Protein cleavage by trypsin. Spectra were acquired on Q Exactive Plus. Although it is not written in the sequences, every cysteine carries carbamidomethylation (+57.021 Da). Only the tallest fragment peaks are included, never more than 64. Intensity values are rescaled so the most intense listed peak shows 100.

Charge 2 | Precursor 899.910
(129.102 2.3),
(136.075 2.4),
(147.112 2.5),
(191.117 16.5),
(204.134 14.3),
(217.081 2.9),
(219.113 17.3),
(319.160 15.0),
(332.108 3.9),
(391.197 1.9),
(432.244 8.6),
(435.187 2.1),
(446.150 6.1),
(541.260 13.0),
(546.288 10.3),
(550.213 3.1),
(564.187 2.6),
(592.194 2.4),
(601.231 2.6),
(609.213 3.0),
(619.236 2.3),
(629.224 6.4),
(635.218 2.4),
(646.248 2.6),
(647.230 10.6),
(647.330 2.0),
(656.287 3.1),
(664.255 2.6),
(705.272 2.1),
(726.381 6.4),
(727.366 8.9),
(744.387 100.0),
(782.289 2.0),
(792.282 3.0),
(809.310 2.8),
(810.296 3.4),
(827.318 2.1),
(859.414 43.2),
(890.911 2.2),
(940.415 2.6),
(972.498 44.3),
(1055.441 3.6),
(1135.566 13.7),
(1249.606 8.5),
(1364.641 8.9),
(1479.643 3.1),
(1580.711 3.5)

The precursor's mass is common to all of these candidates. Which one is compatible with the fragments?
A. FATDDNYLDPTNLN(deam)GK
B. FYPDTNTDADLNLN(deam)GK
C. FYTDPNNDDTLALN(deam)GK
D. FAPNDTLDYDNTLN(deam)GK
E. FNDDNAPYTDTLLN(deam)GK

Chosen: A (FATDDNYLDPTNLN(deam)GK).

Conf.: near certain
Peak assignments: y1-H2O+ = 129.10, imm(Y) = 136.08, y1+ = 147.11, a2+ = 191.12, y2+ = 204.13, TD internal = 217.08, b2+ = 219.11, y3+ = 319.16, TDD internal = 332.11, NYL internal = 391.20, y4+ = 432.24, b4+ = 435.19, TDDN internal = 446.15, PTNLN(deam) internal = 541.26, y5+ = 546.29, b5+ = 550.21, b6-H2O+ = 646.25, b6-NH3+ = 647.23, y6+ = 647.33, b6+ = 664.26, y7-H2O+ = 726.38, y7-NH3+ = 727.37, y7+ = 744.39, b7-H2O+ = 809.31, b7-NH3+ = 810.30, b7+ = 827.32, y8+ = 859.41, precursor-H2O++ = 890.91, y9+ = 972.50, b9+ = 1055.44, y10+ = 1135.57, y11+ = 1249.61, y12+ = 1364.64, y13+ = 1479.64, y14+ = 1580.71